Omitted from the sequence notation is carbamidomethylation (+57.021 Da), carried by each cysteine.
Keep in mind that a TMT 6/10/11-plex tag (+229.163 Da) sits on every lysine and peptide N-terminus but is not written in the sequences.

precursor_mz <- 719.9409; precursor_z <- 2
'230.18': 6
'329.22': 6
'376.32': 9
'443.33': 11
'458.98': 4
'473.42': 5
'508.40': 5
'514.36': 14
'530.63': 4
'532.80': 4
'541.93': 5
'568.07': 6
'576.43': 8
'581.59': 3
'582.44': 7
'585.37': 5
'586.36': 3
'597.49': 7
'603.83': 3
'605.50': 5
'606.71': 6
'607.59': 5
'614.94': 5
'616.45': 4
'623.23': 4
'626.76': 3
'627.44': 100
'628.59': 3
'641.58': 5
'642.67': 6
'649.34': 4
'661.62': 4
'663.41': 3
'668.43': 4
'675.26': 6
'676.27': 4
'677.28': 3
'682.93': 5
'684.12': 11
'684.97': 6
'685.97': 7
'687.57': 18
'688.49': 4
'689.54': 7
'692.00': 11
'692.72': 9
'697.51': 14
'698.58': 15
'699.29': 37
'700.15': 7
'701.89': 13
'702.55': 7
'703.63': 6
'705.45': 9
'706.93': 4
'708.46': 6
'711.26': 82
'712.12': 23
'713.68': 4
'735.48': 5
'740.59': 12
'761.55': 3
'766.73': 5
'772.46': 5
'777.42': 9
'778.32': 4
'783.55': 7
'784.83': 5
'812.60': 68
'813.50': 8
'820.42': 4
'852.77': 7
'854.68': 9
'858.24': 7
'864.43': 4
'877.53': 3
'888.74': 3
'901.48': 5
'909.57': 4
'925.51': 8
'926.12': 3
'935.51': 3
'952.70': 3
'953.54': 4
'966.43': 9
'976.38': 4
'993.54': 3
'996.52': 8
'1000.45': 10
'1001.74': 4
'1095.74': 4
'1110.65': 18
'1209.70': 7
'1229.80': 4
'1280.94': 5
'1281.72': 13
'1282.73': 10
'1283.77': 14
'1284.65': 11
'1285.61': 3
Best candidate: VNAANLPGPK
Certainty: 0.99
Modified residues: only the fixed ones
Mass error: -2.6 ppm
Intensity explained: 44%
Bonds covered: 9 of 9
Protein match: Terminal uridylyltransferase 4 (TUT4, Q5TAX3)
Residues: 75-84
Observed mass: 1437.867 Da
Order not fixed by the main ion series: none
Peak annotations:
329.22 b(1)
376.32 y(1)
443.33 b(2)
473.42 y(2)
514.36 b(3)
585.37 b(4)
627.44 y(4)
628.59 y(4)+i
699.29 b(5)
700.15 b(5)+i
711.26 prec-H2O^2
740.59 y(5)
812.60 b(6)
813.50 b(6)+i
854.68 y(6)
909.57 b(7)
925.51 y(7)
1110.65 y(9)

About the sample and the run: The sample is from Homo sapiens. The protease here was trypsin. Acquisition details: instrument Orbitrap Fusion Lumos, fragmentation CID. Low-resolution MS/MS; allow 0.5 m/z on fragment masses.